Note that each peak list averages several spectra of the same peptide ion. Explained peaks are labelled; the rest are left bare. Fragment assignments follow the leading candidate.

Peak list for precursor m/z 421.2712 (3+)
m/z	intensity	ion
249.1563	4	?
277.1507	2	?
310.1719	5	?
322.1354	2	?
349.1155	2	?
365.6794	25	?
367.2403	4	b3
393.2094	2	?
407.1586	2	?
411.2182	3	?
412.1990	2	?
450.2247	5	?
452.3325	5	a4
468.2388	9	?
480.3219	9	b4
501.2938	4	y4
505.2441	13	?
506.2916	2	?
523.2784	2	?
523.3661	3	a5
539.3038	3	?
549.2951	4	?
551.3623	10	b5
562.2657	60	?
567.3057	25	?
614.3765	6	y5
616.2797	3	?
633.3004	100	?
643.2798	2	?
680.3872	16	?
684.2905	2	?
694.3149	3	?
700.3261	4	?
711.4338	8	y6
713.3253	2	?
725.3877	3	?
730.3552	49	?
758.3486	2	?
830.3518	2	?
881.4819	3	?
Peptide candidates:
#1 RPLLAPLEKPK	0.90
Mods: none
Formula: C59H104N16O14
Calculated monoisotopic mass: 1260.7918 Da
Intensity explained: 12%
Order taken from the database: R1-L3, E8-K11

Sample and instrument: The sample analysed here came from Zea mays. Method used for fragmentation: CID.